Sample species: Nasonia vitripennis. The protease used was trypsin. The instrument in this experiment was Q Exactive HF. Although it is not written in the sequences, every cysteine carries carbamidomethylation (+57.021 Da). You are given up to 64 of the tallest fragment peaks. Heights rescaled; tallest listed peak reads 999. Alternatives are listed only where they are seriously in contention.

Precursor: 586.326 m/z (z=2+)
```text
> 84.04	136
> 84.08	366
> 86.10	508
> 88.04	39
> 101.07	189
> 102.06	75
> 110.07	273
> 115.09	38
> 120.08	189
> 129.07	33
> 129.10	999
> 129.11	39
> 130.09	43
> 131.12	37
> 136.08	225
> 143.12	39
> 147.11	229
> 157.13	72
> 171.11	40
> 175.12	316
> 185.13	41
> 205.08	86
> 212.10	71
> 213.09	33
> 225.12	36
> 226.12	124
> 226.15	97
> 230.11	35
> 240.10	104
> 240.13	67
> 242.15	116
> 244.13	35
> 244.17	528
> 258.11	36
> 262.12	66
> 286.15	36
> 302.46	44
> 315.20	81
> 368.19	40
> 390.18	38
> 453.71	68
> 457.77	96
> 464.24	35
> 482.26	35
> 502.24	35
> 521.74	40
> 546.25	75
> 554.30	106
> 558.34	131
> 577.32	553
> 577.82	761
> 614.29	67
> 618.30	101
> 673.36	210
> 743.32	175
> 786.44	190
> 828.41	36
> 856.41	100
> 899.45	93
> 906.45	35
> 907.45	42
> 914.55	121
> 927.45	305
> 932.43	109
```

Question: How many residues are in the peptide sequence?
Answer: 10 residues in total.

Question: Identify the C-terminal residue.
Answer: The residue is arginine (R).

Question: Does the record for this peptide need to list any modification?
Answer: No, none.

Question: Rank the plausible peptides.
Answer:
#1 QEKLDQLAAR (confident, 99%)

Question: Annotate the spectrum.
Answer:
| m/z | ion |
|---|---|
| 84.04 | Imm-E-H2O |
| 84.08 | Imm-K-NH3 |
| 86.10 | Imm-L/I |
| 88.04 | Imm-D |
| 101.07 | a1 |
| 102.06 | Imm-E |
| 129.11 | Imm-R |
| 175.12 | y1 |
| 230.11 | a2 |
| 240.10 | b2-H2O |
| 258.11 | b2 |
| 368.19 | b3-H2O |
| 457.77 | y8²⁺ |
| 482.26 | b4-NH3 |
| 558.34 | y5 |
| 577.32 | p-H2O²⁺ |
| 577.82 | p-NH3²⁺ |
| 673.36 | y6 |
| 786.44 | y7 |
| 914.55 | y8 |

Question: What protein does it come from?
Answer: Spectrin beta chain (A0A7M7QIP2), residues 413 to 422 (shared; other genes: 8).